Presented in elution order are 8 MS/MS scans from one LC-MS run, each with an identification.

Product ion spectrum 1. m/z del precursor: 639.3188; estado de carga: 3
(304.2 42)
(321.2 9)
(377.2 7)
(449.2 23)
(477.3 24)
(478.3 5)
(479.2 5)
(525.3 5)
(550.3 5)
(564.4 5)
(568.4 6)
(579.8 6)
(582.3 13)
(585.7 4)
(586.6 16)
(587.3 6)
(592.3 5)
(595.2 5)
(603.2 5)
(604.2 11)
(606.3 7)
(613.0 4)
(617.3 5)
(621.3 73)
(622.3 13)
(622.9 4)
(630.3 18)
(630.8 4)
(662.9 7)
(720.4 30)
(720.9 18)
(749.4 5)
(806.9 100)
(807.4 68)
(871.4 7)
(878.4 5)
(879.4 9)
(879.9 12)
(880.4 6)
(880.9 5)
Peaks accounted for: y2 304.2 | a2 449.2 | b2 477.3 | b2+i 478.3 | a3 564.4 | b8²⁺ 579.8 | b3 592.3 | y11²⁺ 662.9 | y12²⁺ 720.4 | b11²⁺ 749.4 | b12²⁺ 806.9 | b13²⁺ 871.4
Candidate peptides:
- [+304.2071]-GDDRPANQIPEDER (90%)

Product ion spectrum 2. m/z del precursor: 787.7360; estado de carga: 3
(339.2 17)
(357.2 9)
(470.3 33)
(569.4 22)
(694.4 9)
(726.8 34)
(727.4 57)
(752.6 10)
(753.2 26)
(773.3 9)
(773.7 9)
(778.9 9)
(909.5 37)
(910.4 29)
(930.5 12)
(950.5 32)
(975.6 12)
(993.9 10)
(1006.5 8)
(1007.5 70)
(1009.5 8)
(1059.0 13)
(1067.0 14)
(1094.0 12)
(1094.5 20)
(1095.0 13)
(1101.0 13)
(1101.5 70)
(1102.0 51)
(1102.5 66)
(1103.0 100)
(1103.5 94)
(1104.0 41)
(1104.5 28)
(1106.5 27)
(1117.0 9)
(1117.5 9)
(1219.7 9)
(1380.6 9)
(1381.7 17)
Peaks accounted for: b10²⁺ 726.8 | y9 909.5 | y18²⁺ 993.9 | y10-H2O 1006.5 | b16²⁺ 1009.5 | b17²⁺ 1059.0 | b18²⁺ 1094.5 | y13 1380.6
Candidate peptides:
- [+304.2071]-AQSYARPVC[+57.0215]DTSFATGVAR (90%)

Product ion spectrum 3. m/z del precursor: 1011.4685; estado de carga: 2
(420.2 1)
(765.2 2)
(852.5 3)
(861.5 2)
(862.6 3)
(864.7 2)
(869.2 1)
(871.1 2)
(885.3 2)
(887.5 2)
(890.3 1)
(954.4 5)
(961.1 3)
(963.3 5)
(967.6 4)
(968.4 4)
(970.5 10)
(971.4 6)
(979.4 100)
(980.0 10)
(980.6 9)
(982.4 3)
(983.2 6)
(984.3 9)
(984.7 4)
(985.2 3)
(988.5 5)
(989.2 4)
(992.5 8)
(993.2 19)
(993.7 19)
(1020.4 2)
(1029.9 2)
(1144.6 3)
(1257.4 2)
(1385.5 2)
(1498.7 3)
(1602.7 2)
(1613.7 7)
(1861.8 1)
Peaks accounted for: b1 420.2 | b5 852.5 | y7-NH3 861.5 | b7 1144.6 | y10 1257.4 | b9 1385.5 | y13 1602.7 | b11 1613.7
Candidate peptides:
- [+304.2071]-DSEESYEQLLDSM[+15.9949]R (90%)

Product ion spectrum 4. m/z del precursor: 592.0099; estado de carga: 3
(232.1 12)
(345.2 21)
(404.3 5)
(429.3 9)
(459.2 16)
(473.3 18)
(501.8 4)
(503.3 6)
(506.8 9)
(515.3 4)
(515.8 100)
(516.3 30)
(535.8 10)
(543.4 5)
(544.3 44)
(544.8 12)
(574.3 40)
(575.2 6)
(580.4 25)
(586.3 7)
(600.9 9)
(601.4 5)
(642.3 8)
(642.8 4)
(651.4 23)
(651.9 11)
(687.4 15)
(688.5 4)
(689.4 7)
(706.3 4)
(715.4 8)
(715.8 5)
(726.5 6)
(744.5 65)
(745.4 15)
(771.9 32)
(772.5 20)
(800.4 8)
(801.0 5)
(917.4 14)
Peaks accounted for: y2 232.1 | y3 345.2 | b1 404.3 | y8²⁺ 429.3 | b7²⁺ 459.2 | y4 473.3 | b2 503.3 | b8²⁺ 515.8 | b9-H2O²⁺ or b9-NH3²⁺ 535.8 | b9²⁺ 544.3 | y5 574.3 | y5+i 575.2 | b10²⁺ 600.9 | b11-H2O²⁺ 642.3 | b11²⁺ 651.4 | y6 687.4 | y6+i 688.5 | b4 689.4 | b12-H2O²⁺ 706.3 | b12²⁺ 715.4 | y7-H2O 726.5 | y7 744.5 | y7+i 745.4 | b13²⁺ 771.9 | b14²⁺ 800.4 | b7 917.4
Candidate peptides:
- [+304.2071]-VVGEGGNLGLTQLGR (99%)

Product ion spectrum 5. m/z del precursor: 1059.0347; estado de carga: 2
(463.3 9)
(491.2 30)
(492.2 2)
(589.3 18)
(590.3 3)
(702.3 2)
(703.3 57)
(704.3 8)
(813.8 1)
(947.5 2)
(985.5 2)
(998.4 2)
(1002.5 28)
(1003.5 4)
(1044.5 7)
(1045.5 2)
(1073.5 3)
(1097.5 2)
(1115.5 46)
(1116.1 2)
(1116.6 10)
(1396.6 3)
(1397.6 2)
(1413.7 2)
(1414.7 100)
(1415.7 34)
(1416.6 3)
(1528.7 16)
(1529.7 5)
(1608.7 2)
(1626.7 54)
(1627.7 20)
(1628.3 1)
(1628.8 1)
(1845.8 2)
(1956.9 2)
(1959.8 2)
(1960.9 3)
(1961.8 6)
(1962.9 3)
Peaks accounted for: a1 463.3 | b1 491.2 | b1+i 492.2 | y5 589.3 | y5+i 590.3 | b3 703.3 | y6 704.3 | y9 947.5 | b6-NH3 985.5 | b6 1002.5 | b6+i 1003.5 | y10 1044.5 | b7 1073.5 | y11-H2O 1097.5 | y11 1115.5 | y14-H2O 1396.6 | b11 1413.7 | y14 1414.7 | y14+i 1415.7 | b12 1528.7 | y16-H2O 1608.7 | y16 1626.7 | y16+i 1627.7 | b15 1845.8
Candidate peptides:
- [+304.2071]-WPDPSDAPSGVDLGFPR (99%)

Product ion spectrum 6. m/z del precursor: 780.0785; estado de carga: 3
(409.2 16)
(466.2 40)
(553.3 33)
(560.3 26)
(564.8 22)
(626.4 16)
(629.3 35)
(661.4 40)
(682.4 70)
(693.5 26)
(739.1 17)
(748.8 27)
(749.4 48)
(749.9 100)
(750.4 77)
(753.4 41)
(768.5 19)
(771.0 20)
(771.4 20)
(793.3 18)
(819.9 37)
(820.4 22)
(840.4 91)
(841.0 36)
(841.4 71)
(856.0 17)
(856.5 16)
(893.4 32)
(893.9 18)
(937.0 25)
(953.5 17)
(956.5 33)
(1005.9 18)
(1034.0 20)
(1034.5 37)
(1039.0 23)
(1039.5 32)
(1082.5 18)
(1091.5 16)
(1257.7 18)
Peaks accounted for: y3 409.2 | y4 466.2 | y5 553.3 | b3 560.3 | b9²⁺ 629.3 | b4 661.4 | y6 682.4 | b10²⁺ 693.5 | b11²⁺ 749.9 | y7 753.4 | b12²⁺ 793.3 | b13-H2O²⁺ 819.9 | y8 840.4 | b14²⁺ 893.4 | b15²⁺ 937.0 | y9 953.5 | b16-H2O²⁺ 956.5 | b17²⁺ 1039.5 | b18²⁺ 1082.5 | b9 1257.7
Candidate peptides:
- [+304.2071]-VGVTPEQLEQLSAESGFSR (99%)

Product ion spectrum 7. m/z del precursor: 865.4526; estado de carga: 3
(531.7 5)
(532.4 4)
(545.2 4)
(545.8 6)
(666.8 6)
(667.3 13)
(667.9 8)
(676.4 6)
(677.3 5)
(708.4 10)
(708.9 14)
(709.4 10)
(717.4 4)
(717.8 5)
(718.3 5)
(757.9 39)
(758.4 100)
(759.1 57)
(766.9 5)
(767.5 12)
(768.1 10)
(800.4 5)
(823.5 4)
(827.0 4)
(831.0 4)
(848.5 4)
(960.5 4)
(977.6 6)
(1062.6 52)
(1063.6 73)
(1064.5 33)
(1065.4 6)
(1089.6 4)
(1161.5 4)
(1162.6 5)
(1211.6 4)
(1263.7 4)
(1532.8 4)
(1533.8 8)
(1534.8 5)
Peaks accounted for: y9²⁺ 531.7 | b10²⁺ 667.3 | y5 676.4 | b11-H2O²⁺ 708.4 | b11²⁺ 717.4 | b12-H2O²⁺ 757.9 | b12²⁺ 766.9 | y6 823.5 | y9 1062.6 | b8 1089.6 | y10 1161.5 | b12 1532.8
Candidate peptides:
- [+304.2071]-IAEDTAALNETVPAAFWTDVR (90%)

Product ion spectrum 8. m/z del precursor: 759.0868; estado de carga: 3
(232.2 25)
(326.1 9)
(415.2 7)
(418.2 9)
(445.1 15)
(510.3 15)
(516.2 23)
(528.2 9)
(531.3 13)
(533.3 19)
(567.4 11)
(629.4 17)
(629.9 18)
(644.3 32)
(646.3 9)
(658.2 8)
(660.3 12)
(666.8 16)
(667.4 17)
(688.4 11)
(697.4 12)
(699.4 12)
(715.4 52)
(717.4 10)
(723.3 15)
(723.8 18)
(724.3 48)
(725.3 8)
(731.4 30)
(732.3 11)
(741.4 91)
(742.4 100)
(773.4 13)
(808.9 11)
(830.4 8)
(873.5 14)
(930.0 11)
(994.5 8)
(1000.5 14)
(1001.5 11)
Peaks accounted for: y3 418.2 | y4 531.3 | b2 533.3 | b10-H2O²⁺ 629.4 | y5 660.3 | b11²⁺ 667.4 | b12²⁺ 723.3 | y6 731.4 | y6+i 732.3 | b13²⁺ 773.4 | y7 830.4 | b16²⁺ 930.0 | b17²⁺ 994.5 | y9 1000.5 | y9+i 1001.5
Candidate peptides:
- [+304.2071]-DLGVDSLGTLGIVAELENR (90%)

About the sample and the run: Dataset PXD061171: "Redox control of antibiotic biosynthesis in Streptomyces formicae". Organism of origin: Streptomyces formicae. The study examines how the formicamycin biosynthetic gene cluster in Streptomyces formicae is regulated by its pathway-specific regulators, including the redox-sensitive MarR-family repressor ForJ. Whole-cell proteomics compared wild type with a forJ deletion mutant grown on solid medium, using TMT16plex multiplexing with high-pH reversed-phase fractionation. Conditions of this sample: material: whole-cell biomass; medium: SFM agar; time: 5 days growth. Enzyme: trypsin. The instrument was Orbitrap Eclipse, and the fragmentation method was CID. Fragment tolerance: 0.5 m/z.